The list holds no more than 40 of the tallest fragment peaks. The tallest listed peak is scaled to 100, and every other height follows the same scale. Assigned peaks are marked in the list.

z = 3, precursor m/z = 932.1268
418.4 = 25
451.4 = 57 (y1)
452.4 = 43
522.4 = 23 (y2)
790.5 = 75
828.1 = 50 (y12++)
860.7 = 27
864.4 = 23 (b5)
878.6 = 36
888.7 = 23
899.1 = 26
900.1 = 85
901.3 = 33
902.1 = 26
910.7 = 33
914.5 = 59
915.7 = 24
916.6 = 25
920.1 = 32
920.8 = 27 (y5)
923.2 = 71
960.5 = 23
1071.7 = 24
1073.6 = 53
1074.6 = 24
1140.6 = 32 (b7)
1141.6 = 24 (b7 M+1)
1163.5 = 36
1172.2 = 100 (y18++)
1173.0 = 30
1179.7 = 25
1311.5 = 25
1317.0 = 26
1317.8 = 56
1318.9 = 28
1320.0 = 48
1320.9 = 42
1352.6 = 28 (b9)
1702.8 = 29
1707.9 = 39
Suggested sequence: (+304.21)-FPAEDEFPDLSAHNNHM(+15.99)AK(+304.21)
Confidence in the match: 85%
Not ruled out: something unlisted 15%
Molecular formula: C111[13C]14H186N28[15N]4O38S | Bonds covered: 7 of 18 | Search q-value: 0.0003 | Protein: Creatine kinase B-type (CKB, P12277) | Protein positions: 14-32 | Organism: Homo sapiens

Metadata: The sample under study is from Homo sapiens. Experimental condition: strain: HEK293T; material: cultured cells; extract: AHA-labelled newly synthesized proteins, streptavidin enrichment. Enzyme: trypsin. Peptides were fragmented with CID and the spectra were recorded on Orbitrap Fusion Lumos. Fragment masses are of low resolution, good to about 0.5 m/z.